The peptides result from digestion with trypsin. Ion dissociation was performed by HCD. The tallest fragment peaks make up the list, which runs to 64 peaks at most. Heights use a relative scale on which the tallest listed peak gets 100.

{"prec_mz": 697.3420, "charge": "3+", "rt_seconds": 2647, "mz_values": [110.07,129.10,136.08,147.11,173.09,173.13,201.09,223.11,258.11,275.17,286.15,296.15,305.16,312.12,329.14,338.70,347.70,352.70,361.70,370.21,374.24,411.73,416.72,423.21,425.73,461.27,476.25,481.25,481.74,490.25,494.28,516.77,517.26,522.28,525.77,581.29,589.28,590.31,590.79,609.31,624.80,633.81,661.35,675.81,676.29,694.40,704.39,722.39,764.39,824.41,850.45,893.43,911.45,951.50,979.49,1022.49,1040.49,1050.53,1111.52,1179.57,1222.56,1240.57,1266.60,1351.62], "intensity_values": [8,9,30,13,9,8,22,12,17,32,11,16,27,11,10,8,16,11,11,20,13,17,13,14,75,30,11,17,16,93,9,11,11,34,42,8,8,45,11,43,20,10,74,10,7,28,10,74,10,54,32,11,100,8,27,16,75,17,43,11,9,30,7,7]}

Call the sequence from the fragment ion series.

The precursor ion (m/z 697.3420, charge 3+) has a neutral mass of 2089.004 Da.

y ions, from the C-terminus, starting at water plus a proton (19.018):
y1 147.11: +128.09 = K
y(n) 275.17: +128.06 = a gap (could be Q, or A + G, in either order)
y(n) 374.24: +99.07 = V
y(n) 461.27: +87.03 = S
y(n) 661.35: +200.08 = a gap (could be A + E, in either order)
y(n) 824.41: +163.06 = Y
y(n) 911.45: +87.04 = S
y(n) 1040.49: +129.04 = E
y(n) 1111.52: +71.03 = A
y(n) 1240.57: +129.05 = E
Beyond the last y ion, up to the whole peptide (MH+): 849.44 = a gap (residues unknown)

b ladder (N-terminus first), start = proton (1.007):
b2 286.15: +285.14 = a gap (could be E + R, or V + W, in either order)
b3 423.21: +137.06 = H
b4 522.28: +99.07 = V
b5 609.31: +87.03 = S
b6 722.39: +113.08 = L/I
b7 850.45: +128.06 = Q
b8 979.49: +129.04 = E
b9 1050.53: +71.04 = A
b10 1179.57: +129.04 = E
b11 1266.60: +87.03 = S

Together the steps give [gap 285.14]HVSLQEAESY[gap 200.08]SV[gap 128.06]K, with each open stretch written as its mass. Leu and Ile weigh the same, so both are written L.

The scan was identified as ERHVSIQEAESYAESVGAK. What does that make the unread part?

- ER: calculated 285.144, observed 285.14
- AE: calculated 200.080, observed 200.08
- GA: calculated 128.059, observed 128.06
Whole peptide: calculated 2089.008 Da, measured 2089.004.

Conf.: 0.99
Peak assignments:
m/z 110.07: immonium H
m/z 129.10: y1-H2O
m/z 136.08: immonium Y
m/z 147.11: y1
m/z 173.09: EA-CO internal
m/z 201.09: EA internal
m/z 258.11: QE internal
m/z 275.17: y3
m/z 286.15: b2
m/z 296.15: b5-H2O++
m/z 305.16: b5++
m/z 329.14: QEA internal
m/z 352.70: b6-H2O++
m/z 361.70: b6++
m/z 374.24: y4
m/z 416.72: b7-H2O++
m/z 423.21: b3
m/z 425.73: b7++
m/z 461.27: y5
m/z 481.25: b8-H2O++
m/z 481.74: b8-NH3++
m/z 490.25: b8++
m/z 494.28: a4
m/z 516.77: b9-H2O++
m/z 517.26: b9-NH3++
m/z 522.28: b4
m/z 525.77: b9++
m/z 581.29: b10-H2O++
m/z 609.31: b5
m/z 624.80: b11-H2O++
m/z 633.81: b11++
m/z 661.35: y7
m/z 675.81: y13-H2O++
m/z 694.40: a6
m/z 704.39: b6-H2O
m/z 722.39: b6
m/z 824.41: y8
m/z 850.45: b7
m/z 893.43: y9-H2O
m/z 911.45: y9
m/z 951.50: a8
m/z 979.49: b8
m/z 1022.49: y10-H2O
m/z 1040.49: y10
m/z 1050.53: b9
m/z 1111.52: y11
m/z 1179.57: b10
m/z 1222.56: y12-H2O
m/z 1240.57: y12
m/z 1266.60: b11